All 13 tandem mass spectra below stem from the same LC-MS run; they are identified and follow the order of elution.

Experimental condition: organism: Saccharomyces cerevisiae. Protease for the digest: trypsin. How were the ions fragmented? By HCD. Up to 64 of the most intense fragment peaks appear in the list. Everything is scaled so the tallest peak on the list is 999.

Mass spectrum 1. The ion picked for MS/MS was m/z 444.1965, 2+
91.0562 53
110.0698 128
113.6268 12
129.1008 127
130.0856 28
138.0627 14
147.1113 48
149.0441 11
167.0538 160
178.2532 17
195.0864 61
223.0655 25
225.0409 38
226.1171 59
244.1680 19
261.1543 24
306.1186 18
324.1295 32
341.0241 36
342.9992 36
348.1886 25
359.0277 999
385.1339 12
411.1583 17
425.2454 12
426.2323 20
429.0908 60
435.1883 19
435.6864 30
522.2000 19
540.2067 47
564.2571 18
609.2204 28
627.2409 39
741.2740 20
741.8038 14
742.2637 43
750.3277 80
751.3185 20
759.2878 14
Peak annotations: 110.0698 -> imm H | 129.1008 -> y(1)-H2O | 750.3277 -> y(7) | 195.0864 -> b(2) | 147.1113 -> y(1) | 540.2067 -> b(5) | 627.2409 -> b(6) | 324.1295 -> b(3) | 435.6864 -> precursor-NH3 2+ | 609.2204 -> b(6)-H2O | 130.0856 -> y(1)-NH3 | 348.1886 -> y(3) | 261.1543 -> y(2) | 741.2740 -> b(7) | 522.2000 -> b(5)-H2O | 435.1883 -> precursor-H2O 2+ | 564.2571 -> y(5) | 306.1186 -> b(3)-H2O | 411.1583 -> b(4)
Best match: HGESESNK
Confidence: high
Mods: none
Matched intensity: 33%

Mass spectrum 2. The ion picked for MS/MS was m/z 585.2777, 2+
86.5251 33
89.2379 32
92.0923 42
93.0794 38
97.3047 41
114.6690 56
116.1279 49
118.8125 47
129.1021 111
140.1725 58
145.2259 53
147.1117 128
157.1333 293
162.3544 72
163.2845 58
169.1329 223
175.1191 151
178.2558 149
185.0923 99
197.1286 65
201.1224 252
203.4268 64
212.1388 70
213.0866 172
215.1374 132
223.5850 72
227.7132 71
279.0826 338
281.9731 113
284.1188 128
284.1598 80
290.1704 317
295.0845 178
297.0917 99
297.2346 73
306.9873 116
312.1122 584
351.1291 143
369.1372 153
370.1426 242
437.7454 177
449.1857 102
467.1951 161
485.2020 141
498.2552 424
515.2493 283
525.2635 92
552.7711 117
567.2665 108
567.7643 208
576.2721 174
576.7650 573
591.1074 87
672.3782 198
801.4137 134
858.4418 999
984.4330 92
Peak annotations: 858.4418 -> y(8) | 312.1122 -> b(2) | 576.7650 -> precursor-NH3 2+ | 498.2552 -> y(9) 2+ | 672.3782 -> y(6) | 576.2721 -> precursor-H2O 2+ | 369.1372 -> b(3) | 175.1191 -> y(1) | 801.4137 -> y(7) | 284.1188 -> a(2)
Best match: C[+71.0371]HGEGVQVNR
Confidence: fairly high

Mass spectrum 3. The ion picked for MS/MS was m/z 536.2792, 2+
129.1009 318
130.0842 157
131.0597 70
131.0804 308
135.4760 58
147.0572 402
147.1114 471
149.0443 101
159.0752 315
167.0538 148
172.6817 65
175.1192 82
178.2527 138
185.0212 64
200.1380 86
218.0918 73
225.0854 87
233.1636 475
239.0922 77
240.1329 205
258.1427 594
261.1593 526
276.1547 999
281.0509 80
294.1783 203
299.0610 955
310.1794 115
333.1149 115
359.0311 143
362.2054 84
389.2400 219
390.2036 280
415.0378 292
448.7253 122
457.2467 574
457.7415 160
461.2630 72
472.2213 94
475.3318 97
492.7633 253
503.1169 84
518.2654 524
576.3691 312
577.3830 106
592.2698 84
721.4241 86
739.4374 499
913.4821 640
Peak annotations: 913.4821 -> y(7) | 457.2467 -> y(7) 2+ | 739.4374 -> y(6) | 147.1114 -> y(1) | 129.1009 -> y(1)-H2O | 159.0752 -> b(2) | 576.3691 -> y(5) | 131.0804 -> a(2) | 492.7633 -> y(8) 2+ | 130.0842 -> y(1)-NH3 | 448.7253 -> y(7)-NH3 2+ | 475.3318 -> y(4) | 721.4241 -> y(6)-H2O
Best match: SAC[+71.0371]YTSLKK
Confidence: fairly high

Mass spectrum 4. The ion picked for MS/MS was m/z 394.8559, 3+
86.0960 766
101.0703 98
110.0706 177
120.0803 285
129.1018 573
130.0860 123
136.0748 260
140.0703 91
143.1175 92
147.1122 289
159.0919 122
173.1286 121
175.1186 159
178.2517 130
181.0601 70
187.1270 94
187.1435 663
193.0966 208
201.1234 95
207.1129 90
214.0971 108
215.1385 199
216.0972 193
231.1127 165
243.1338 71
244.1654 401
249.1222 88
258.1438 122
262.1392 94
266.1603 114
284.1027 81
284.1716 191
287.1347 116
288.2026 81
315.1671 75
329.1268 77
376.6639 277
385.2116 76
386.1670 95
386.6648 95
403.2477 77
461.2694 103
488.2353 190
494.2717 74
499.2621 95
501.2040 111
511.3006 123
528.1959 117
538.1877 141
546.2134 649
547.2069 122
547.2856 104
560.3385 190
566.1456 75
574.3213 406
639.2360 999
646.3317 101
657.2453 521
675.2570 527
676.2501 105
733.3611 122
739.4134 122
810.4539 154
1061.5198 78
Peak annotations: 129.1018 -> y(1)-H2O | 147.1122 -> y(1) | 120.0803 -> imm F | 136.0748 -> imm Y | 284.1716 -> y(2) | 110.0706 -> imm H | 130.0860 -> y(1)-NH3 | 733.3611 -> y(6) | 287.1347 -> b(3) | 266.1603 -> y(2)-H2O | 646.3317 -> y(5) | 101.0703 -> a(1) | 499.2621 -> y(4)
Best match: QTGYSFNTHK
Confidence: fairly high
Mods: none
Matched intensity: 20%

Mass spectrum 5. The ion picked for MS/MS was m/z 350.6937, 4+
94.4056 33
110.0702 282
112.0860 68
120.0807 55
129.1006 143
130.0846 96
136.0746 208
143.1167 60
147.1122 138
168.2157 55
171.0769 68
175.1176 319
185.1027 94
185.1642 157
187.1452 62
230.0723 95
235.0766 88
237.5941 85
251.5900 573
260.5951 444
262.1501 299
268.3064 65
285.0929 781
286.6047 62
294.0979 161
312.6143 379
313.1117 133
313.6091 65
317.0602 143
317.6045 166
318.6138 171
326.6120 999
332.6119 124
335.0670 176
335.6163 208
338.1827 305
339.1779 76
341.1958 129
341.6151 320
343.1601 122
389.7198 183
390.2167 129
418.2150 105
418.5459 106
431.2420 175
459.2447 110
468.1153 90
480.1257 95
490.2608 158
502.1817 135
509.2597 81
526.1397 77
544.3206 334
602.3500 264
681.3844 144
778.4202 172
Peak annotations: 544.3206 -> y(4) | 175.1176 -> y(1) | 338.1827 -> b(3) | 110.0702 -> imm H | 389.7198 -> y(6) 2+ | 431.2420 -> y(3) | 778.4202 -> y(6) | 681.3844 -> y(5) | 341.1958 -> y(5) 2+ | 112.0860 -> imm R-NH3
Best match: ISHGNLPHLQQR
Confidence: high
Mods: none
Matched intensity: 20%

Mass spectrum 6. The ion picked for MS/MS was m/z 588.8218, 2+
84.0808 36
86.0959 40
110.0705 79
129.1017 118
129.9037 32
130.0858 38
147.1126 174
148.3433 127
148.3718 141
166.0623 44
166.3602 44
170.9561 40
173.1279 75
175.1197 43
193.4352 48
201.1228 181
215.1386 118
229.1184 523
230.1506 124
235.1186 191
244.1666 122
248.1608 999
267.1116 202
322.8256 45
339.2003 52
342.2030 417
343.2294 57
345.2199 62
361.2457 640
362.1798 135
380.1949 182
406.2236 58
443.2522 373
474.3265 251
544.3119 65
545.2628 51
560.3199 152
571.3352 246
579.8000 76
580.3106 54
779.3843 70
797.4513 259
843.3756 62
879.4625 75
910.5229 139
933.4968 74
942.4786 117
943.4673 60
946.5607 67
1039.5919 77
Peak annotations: 797.4513 -> y(7) | 267.1116 -> b(2) | 380.1949 -> b(3) | 147.1126 -> y(1) | 910.5229 -> y(8) | 362.1798 -> b(3)-H2O | 244.1666 -> y(2) | 129.1017 -> y(1)-H2O | 110.0705 -> imm H | 1039.5919 -> y(9) | 933.4968 -> b(8) | 580.3106 -> precursor-NH3 2+ | 86.0959 -> imm L/I | 130.0858 -> y(1)-NH3 | 84.0808 -> imm K-NH3
Best match: HEIPQISQPK
Confidence: high
Mods: none
Matched intensity: 23%

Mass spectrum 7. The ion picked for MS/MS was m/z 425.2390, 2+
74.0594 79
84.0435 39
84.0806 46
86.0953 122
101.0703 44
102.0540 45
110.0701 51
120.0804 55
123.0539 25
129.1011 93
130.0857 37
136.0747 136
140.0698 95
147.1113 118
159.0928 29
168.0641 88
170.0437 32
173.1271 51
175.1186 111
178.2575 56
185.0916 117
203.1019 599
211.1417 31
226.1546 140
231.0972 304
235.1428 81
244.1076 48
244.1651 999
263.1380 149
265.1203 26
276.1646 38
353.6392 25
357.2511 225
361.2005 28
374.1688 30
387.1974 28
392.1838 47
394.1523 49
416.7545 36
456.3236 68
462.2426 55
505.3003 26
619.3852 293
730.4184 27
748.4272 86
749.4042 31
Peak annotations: 244.1651 -> y(2) | 203.1019 -> a(2) | 231.0972 -> b(2) | 619.3852 -> y(5) | 357.2511 -> y(3) | 263.1380 -> internal YV | 226.1546 -> y(2)-H2O | 136.0747 -> imm Y | 86.0953 -> imm L/I | 147.1113 -> y(1) | 129.1011 -> y(1)-H2O | 748.4272 -> y(6) | 235.1428 -> internal YV-CO | 74.0594 -> a(1) | 456.3236 -> y(4) | 392.1838 -> internal EYV | 84.0806 -> imm K-NH3 | 102.0540 -> imm E | 84.0435 -> imm E-H2O | 130.0857 -> y(1)-NH3 | 730.4184 -> y(6)-H2O
Best match: TEYVLPK
Confidence: high
Mods: none
Matched intensity: 76%

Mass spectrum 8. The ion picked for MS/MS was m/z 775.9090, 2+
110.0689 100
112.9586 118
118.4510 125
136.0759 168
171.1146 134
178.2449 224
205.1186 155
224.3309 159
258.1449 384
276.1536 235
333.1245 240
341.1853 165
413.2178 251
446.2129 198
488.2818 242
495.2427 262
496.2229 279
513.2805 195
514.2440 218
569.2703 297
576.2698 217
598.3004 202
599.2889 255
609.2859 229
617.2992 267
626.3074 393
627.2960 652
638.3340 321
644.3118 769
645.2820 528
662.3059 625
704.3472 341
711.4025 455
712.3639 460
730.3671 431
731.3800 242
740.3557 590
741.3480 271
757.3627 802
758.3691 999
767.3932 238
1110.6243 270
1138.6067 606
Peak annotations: 1138.6067 -> b(9) | 258.1449 -> y(2)-H2O | 704.3472 -> y(5) | 638.3340 -> b(10) 2+ | 413.2178 -> y(3) | 488.2818 -> b(8) 2+ | 767.3932 -> precursor-NH3 2+ | 276.1536 -> y(2) | 576.2698 -> y(4) | 136.0759 -> imm Y | 171.1146 -> b(2) | 110.0689 -> imm H
Best match: VAYRPLFQYHEK
Confidence: fairly high
Mods: none
Matched intensity: 23%

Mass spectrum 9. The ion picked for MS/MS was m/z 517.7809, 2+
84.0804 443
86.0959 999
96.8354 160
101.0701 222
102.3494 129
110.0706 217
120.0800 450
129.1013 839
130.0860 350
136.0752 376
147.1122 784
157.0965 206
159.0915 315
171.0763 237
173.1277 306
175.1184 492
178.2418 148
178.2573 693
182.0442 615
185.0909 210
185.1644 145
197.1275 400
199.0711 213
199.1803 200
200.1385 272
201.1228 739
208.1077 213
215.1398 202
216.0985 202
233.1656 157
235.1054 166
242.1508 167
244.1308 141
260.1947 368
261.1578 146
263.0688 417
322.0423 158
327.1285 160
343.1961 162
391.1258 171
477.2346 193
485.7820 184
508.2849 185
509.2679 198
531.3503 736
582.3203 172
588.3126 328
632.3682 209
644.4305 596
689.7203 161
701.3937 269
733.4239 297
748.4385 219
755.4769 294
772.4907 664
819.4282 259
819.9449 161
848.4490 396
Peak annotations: 86.0959 -> imm L/I | 129.1013 -> y(1)-H2O | 147.1122 -> y(1) | 531.3503 -> y(5) | 772.4907 -> y(7) | 644.4305 -> y(6) | 84.0804 -> imm K-NH3 | 263.0688 -> b(2) | 260.1947 -> y(2) | 130.0860 -> y(1)-NH3 | 101.0701 -> imm Q | 199.0711 -> b(2)-CH4SO | 509.2679 -> precursor-NH3 2+ | 485.7820 -> precursor-CH4SO 2+ | 391.1258 -> b(3) | 327.1285 -> b(3)-CH4SO
Best match: DM(ox)QISAILK
Confidence: high
Mods: oxidation on M2
Matched intensity: 40%

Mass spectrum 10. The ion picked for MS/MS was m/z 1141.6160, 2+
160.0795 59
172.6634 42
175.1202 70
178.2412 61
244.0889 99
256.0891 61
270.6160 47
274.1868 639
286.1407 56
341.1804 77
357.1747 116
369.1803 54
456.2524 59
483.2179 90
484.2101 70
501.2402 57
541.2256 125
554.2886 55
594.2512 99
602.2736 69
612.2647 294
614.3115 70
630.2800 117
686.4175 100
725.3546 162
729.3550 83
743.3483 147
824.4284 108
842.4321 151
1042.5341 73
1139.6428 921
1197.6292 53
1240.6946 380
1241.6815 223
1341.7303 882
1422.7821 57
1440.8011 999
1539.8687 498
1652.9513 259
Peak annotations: 1440.8011 -> y(13) | 1139.6428 -> y(10) | 1341.7303 -> y(12) | 274.1868 -> y(2) | 1539.8687 -> y(14) | 1240.6946 -> y(11) | 612.2647 -> b(7)-H2O | 1652.9513 -> y(15) | 725.3546 -> b(8)-H2O | 842.4321 -> b(9) | 743.3483 -> b(8) | 541.2256 -> b(6)-H2O | 630.2800 -> b(7) | 357.1747 -> internal QEV | 824.4284 -> b(9)-H2O | 686.4175 -> y(6) | 1042.5341 -> b(11) | 175.1202 -> y(1) | 484.2101 -> b(5)-H2O | 602.2736 -> a(7) | 256.0891 -> b(3)-H2O | 1422.7821 -> y(13)-H2O | 286.1407 -> internal GID | 369.1803 -> b(4)-H2O
Best match: ESGIDGALVVTTPQEVALLDVR
Confidence: fairly high
Mods: none
Matched intensity: 85%

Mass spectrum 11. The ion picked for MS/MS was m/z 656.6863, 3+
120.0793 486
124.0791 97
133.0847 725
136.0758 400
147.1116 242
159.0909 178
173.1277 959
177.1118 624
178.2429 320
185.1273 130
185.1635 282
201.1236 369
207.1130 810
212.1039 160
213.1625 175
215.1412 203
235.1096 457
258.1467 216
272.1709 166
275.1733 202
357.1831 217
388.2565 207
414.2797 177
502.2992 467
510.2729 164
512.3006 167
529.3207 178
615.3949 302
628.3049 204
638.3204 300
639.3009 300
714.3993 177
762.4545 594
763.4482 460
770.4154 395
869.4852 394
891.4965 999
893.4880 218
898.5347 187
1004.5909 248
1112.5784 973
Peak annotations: 891.4965 -> y(7) | 207.1130 -> a(2) | 762.4545 -> y(6) | 120.0793 -> imm F | 502.2992 -> y(4) | 235.1096 -> b(2) | 1004.5909 -> y(8) | 147.1116 -> y(1) | 258.1467 -> y(2)-NH3 | 388.2565 -> y(3) | 275.1733 -> y(2)
Best match: SFSQTLVNSLEFLNIQK
Confidence: high
Mods: none
Matched intensity: 34%

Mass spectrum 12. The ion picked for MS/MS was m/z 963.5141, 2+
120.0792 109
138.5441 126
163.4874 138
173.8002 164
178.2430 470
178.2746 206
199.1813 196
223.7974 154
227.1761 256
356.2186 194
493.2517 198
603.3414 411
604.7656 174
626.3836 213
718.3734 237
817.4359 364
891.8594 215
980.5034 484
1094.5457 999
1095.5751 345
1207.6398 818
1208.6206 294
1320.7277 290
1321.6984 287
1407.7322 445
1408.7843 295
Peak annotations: 1094.5457 -> y(9) | 1207.6398 -> y(10) | 980.5034 -> y(8) | 1407.7322 -> y(12) | 603.3414 -> y(5) | 817.4359 -> y(7) | 1320.7277 -> y(11) | 227.1761 -> b(2) | 718.3734 -> y(6) | 199.1813 -> a(2) | 356.2186 -> b(3)
Best match: LLEYSLLNYVDVEISR
Confidence: high
Mods: none
Matched intensity: 58%

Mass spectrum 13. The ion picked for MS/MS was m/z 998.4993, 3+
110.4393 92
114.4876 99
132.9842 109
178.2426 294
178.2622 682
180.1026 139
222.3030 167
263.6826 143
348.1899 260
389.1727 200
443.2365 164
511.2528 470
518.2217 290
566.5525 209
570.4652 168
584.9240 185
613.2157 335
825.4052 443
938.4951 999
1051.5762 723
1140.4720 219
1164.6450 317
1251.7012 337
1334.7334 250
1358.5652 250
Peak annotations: 938.4951 -> y(8) | 1051.5762 -> y(9) | 511.2528 -> y(4) | 825.4052 -> y(7) | 1251.7012 -> y(11) | 1164.6450 -> y(10) | 518.2217 -> b(5)-H2O | 348.1899 -> y(3) | 1334.7334 -> y(12)-CH4SO | 1140.4720 -> b(10) | 389.1727 -> b(4)
Best match: ASETFEFQAEITQLM(ox)SLIINTVYSNK
Confidence: fairly high
Mods: oxidation on M15
Matched intensity: 60%